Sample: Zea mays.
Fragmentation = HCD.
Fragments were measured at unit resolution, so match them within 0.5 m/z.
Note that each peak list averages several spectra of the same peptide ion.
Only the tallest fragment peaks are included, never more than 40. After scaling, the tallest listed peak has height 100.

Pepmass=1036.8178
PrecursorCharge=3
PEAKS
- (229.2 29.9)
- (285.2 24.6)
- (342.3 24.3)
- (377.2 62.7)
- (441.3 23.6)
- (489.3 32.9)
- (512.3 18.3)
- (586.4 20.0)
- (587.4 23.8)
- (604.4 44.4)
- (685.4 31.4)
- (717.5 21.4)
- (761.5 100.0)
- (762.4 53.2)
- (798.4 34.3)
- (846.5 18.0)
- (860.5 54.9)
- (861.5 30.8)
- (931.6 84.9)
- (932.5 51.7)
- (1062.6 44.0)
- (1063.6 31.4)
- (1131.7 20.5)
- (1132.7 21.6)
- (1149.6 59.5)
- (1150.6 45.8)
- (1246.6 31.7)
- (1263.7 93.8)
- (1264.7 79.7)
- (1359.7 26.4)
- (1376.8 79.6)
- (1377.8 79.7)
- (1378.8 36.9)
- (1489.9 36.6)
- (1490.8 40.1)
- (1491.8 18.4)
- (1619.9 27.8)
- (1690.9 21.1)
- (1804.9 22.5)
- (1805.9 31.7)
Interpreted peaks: 761.5 y6; 1263.7 y11; 931.6 y8; 1264.7 y11 iso1; 1377.8 y12 iso1; 1376.8 y12; 1149.6 y10; 860.5 y7; 762.4 y6 iso1; 932.5 y8 iso1; 1150.6 y10 iso1; 604.4 b5; 1062.6 y9; 1490.8 b13; 1489.9 y13; 798.4 y21³⁺; 489.3 b4; 1246.6 y11-NH3; 1063.6 y9 iso1; 861.5 y7 iso1; 1619.9 b14; 1359.7 y12-NH3; 1804.9 y16; 717.5 b6; 1131.7 y10-H2O; 586.4 b5-H2O; 1491.8 b13 iso1; 846.5 b7
Candidate: M(ox)DIIDLEDETIDAEILNSMAVTNDHFK (0.99)
Modified residues: oxidation on M1
Formula: C132H210N32O50S2
Matched intensity: 79%
Bonds covered: 14 of 26